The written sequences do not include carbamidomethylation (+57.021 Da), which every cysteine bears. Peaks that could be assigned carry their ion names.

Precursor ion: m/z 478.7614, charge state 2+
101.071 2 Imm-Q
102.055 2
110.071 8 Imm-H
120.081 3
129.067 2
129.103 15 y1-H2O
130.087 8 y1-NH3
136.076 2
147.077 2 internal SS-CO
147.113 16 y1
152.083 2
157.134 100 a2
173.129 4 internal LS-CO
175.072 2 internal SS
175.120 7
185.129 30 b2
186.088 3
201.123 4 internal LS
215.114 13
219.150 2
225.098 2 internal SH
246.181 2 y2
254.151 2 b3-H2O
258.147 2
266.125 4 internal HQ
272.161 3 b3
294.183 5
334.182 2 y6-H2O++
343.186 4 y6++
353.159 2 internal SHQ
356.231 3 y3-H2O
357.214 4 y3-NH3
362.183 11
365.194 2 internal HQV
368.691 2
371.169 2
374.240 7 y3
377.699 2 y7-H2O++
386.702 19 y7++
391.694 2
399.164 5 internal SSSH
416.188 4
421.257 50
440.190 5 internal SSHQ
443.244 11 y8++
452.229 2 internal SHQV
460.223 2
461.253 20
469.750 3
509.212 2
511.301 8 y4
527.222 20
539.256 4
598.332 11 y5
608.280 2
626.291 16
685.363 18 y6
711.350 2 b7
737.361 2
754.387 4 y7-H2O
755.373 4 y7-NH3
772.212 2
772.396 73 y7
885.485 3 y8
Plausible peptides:
#1 ALSSSHQVK	99%
PTMs: none | Precursor error: -0.5 ppm | Explained intensity: 68% | Bonds covered: 8 of 8 | Order taken from the database: none

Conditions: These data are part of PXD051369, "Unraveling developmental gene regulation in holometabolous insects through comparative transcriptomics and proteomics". Organism: Bombyx mori. The sample: material: whole animal; time: pupa, day 3 post-pupation; stage: pupa. Proteolysis: trypsin. Acquisition: HCD on Orbitrap Exploris 480.